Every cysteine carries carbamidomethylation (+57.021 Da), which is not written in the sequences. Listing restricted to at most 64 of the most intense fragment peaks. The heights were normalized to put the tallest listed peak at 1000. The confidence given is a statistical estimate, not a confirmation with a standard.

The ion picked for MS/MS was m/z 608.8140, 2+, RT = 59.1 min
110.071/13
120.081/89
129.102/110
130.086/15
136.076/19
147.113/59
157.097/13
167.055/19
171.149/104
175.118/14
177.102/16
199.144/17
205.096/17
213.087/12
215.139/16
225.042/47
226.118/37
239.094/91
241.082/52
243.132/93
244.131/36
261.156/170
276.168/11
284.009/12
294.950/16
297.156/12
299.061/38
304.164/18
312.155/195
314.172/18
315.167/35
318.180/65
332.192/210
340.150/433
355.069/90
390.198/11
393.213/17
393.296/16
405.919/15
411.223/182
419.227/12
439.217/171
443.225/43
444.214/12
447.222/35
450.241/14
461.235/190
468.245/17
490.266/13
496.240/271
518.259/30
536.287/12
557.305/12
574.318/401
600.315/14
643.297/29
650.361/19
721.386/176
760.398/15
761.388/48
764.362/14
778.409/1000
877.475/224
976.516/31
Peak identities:
778.409 → y(7)
340.150 → b(3)
574.318 → y(5)
496.240 → b(5)
877.475 → y(8)
332.192 → y(3)
312.155 → a(3)
461.235 → y(4)
411.223 → a(4)
721.386 → y(6)
439.217 → b(4)
261.156 → y(2)
129.102 → y(1)-H2O
171.149 → internal VV-CO
243.132 → internal LE
120.081 → imm(F)
318.180 → internal GFL
147.113 → y(1)
241.082 → b(2)
761.388 → y(7)-NH3
443.225 → y(4)-H2O
244.131 → y(2)-NH3
447.222 → internal GFLE
315.167 → y(3)-NH3
304.164 → internal VGF
314.172 → internal LEA
468.245 → a(5)
199.144 → internal VV
205.096 → internal GF
177.102 → internal GF-CO
215.139 → internal LE-CO
130.086 → y(1)-NH3
760.398 → y(7)-H2O
157.097 → internal VG
213.087 → a(2)
Likeliest peptide: [-17.0265]-QEVVGFLEANK, 99%
Modifications: cyclisation to pyroglutamate on the N-terminus; Molecular formula: C55H85N13O18; Monoisotopic mass: 1215.6136 Da; Cleavages seen: 9 of 10; Source protein: SH3 domain-binding glutamic acid-rich protein (SH3BGR, P55822); Residues the ladder does not order: Q1-E2

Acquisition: The sample analysed here came from Homo sapiens. Fragmentation method: HCD.